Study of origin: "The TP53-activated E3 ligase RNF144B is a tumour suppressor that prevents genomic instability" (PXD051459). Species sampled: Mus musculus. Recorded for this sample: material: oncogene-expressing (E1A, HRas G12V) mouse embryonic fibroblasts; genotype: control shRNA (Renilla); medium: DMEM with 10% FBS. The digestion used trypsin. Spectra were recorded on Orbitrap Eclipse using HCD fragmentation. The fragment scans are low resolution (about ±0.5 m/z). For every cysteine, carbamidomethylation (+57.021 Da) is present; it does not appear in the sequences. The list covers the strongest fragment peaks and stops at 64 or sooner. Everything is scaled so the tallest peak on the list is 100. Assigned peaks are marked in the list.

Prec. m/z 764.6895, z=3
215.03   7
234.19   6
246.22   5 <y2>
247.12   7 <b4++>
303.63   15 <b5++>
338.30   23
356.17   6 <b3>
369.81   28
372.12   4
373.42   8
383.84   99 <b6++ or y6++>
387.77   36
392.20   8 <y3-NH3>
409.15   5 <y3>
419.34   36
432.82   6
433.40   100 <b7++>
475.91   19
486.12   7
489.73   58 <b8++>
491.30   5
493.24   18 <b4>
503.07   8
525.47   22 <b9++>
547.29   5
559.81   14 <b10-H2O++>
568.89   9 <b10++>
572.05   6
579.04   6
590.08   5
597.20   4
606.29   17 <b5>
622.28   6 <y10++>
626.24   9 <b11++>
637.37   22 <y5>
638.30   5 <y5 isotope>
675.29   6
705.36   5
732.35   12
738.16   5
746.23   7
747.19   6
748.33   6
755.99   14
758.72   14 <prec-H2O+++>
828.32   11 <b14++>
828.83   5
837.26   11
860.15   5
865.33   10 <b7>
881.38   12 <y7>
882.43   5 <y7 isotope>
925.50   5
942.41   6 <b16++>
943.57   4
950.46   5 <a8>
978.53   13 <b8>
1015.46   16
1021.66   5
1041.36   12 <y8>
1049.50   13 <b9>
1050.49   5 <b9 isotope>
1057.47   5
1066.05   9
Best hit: RQAHLCVLASN[Deamidated]CDEPMYVK
Confidence in the match: secure, 98%
Monoisotopic mass: 2291.0497 Da | Error: -1.3 ppm | Backbone bonds with an ion: 12 of 18 | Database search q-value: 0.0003 | Species: Mus musculus | Measured neutral mass: 2291.047 Da | Residues whose order the peaks leave open: R1-A3, C6-V7, D13-E14, P15-M16, V18-K19